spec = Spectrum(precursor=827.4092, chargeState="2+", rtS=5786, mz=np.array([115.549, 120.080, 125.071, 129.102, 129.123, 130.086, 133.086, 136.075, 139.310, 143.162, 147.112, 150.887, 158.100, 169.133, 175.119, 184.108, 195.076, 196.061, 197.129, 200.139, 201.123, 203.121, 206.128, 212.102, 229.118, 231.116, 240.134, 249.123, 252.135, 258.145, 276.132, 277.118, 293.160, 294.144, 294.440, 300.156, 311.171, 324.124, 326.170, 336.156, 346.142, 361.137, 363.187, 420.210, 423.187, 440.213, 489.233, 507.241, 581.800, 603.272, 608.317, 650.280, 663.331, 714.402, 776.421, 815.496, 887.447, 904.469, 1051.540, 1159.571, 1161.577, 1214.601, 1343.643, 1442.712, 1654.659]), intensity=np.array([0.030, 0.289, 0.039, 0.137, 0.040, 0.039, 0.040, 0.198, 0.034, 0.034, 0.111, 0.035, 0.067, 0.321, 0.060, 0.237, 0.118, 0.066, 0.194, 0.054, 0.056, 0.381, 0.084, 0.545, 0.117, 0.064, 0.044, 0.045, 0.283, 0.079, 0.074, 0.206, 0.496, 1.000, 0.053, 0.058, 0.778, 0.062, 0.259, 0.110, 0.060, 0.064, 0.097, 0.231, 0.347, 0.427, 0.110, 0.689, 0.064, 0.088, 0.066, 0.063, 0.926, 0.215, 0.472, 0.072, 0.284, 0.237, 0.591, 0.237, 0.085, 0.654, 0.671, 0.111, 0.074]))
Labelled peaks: 147.112 -> y1; 363.187 -> y3; 420.210 -> y4; 507.241 -> y5; 663.331 -> y7; 776.421 -> y8; 904.469 -> y9; 1051.540 -> y10; 1214.601 -> y11; 1343.643 -> y12; 1442.712 -> y13; 212.102 -> b2; 311.171 -> b3; 440.213 -> b4; 603.272 -> b5; 129.102 -> y1-H2O; 130.086 -> y1-NH3; 258.145 -> y2-H2O; 489.233 -> y5-H2O; 887.447 -> y9-NH3; 195.076 -> b2-NH3; 293.160 -> b3-H2O; 294.144 -> b3-NH3; 423.187 -> b4-NH3; 184.108 -> a2; 169.133 -> int. PV-CO; 197.129 -> int. PV; 201.123 -> int. VE-CO; 229.118 -> int. VE; 276.132 -> int. FQ; 326.170 -> int. PVE; 361.137 -> int. SGSE; 120.080 -> Imm-F; 136.075 -> Imm-Y
Top hit: NPVEYFQLGVSGSEK, probability 99%
Modified residues: none
Molecular formula: C74H112N18O25
Monoisotopic mass: 1652.8046 Da
Precursor mass error: -0.5 ppm
Intensity explained: 80%
Bonds covered: 11 of 14
From protein: Cysteine--tRNA ligase (cysS, A0A7K1P206)
Position in protein: 402-416
Protein's organism: Helicobacter pylori
Precursor neutral mass: 1652.804 Da
Residues whose order the peaks leave open: N1-P2, G9-V10, S13-E14

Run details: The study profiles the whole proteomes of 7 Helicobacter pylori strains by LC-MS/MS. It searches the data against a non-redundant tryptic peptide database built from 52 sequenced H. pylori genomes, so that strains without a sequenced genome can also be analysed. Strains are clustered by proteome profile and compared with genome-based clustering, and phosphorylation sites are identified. The sample: organism: Helicobacter pylori. Digestion was done with trypsin.